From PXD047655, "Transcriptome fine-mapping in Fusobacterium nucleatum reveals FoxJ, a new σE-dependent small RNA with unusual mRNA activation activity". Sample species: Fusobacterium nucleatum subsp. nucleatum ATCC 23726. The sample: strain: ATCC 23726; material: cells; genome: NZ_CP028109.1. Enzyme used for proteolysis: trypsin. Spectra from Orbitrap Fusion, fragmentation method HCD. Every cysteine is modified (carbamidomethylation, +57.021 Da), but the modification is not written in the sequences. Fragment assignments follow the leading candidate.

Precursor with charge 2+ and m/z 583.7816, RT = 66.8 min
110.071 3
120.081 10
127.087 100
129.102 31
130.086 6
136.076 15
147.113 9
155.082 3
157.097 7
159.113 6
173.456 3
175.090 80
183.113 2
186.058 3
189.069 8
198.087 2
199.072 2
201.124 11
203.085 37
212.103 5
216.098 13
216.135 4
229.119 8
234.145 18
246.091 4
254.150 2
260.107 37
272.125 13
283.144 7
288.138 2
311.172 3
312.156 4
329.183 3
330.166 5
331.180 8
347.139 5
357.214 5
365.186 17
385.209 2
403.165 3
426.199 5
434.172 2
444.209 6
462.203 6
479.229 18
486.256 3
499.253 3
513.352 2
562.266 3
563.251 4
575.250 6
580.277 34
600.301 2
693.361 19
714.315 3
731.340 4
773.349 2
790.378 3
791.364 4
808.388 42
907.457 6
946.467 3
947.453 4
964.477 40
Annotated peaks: y1-18 at 129.102, y1-17 at 130.086, y1 at 147.113, internal GV at 157.097, a2 at 175.090, internal MG at 189.069, internal TN-18 at 198.087, internal DI-28 at 201.124, b2 at 203.085, internal TN at 216.098, y2-18 at 216.135, internal DI at 229.119, y2 at 234.145, internal NM at 246.091, b3 at 260.107, internal GVD at 272.125, internal MGV at 288.138, internal ITN-18 at 311.172, internal DIT-18 at 312.156, internal ITN at 329.183, internal DIT at 330.166, internal TNM at 347.139, y3 at 365.186, internal GVDI at 385.209, internal MGVD at 403.165, internal TNMS at 434.172, internal DITN at 444.209, y4-17 at 462.203, y4 at 479.229, y5-18 at 562.266, y5-17 at 563.251, y5 at 580.277, y6 at 693.361, y7-18 at 790.378, y7-17 at 791.364, y7 at 808.388, y8 at 907.457, y9-18 at 946.467, y9-17 at 947.453, y9 at 964.477
Peptide: AMGVDITNMSK (very high, 99%)
Mods: none
Calculated monoisotopic mass: 1165.5471 Da
Intensity explained: 72%
Backbone bonds with an ion: 9 of 10
Measured neutral mass: 1165.549 Da
Stretches of unproven order: A1-M2